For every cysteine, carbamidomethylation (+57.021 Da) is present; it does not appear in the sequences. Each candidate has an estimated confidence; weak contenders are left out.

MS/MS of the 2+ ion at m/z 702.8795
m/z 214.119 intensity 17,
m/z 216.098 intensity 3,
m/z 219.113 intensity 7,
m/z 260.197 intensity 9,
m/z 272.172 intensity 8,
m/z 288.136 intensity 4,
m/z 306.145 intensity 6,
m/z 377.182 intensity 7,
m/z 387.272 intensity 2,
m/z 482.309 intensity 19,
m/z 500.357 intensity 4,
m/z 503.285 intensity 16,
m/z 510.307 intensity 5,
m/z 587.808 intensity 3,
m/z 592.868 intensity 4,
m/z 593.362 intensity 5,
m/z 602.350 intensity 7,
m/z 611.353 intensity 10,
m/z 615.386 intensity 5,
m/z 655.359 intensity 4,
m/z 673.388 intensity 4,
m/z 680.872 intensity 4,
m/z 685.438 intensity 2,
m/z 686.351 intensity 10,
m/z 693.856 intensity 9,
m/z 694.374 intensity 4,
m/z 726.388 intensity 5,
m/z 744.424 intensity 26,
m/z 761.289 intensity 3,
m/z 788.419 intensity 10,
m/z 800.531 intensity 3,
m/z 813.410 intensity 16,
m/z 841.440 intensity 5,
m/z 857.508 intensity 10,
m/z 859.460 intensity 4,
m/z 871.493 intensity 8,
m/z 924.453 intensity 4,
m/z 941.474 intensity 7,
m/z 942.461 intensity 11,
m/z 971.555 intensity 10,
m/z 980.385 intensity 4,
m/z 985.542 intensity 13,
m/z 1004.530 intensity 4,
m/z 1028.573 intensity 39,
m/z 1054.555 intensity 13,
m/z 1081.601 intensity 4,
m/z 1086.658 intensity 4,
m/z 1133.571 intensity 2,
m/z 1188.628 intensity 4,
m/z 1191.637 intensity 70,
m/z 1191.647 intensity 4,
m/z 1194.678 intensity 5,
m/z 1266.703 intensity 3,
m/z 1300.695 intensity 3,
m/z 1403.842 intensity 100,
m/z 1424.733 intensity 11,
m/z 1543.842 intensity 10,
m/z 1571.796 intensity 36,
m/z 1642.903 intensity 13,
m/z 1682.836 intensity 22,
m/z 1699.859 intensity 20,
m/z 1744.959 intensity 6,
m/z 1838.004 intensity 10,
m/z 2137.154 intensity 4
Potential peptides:
1. NVYGNIEDIIVR: 0.99
Mods: none
Chemical formula: C62H101N17O20
Monoisotopic mass: 1403.7409 Da
Mass error: +2.5 ppm
Matched intensity: 27%
Bond coverage: 8 of 11
Protein: Alkylglycerone-phosphate synthase (NEMVEDRAFT_v1g240794, A7RUJ7)
Location: 275-286
Species: Nematostella vectensis
Precursor neutral mass: 1403.744 Da
What each peak is: b2 = 214.119 | b3 = 377.182 | y3 = 387.272 | y4 = 500.357 | y10-NH3^2 = 587.808 | y5 = 615.386 | y6 = 744.424 | y7 = 857.508 | y8 = 971.555 | y9 = 1028.573 | y10 = 1191.637

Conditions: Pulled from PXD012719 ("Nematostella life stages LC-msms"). The sample under study is from Nematostella vectensis. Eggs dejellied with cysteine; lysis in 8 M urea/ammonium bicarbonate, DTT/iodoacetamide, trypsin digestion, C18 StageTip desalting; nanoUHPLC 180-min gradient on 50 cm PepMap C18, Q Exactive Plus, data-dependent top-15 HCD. Enzyme used for proteolysis: trypsin. The software merged each recognised isotope cluster into one peak at charge 1.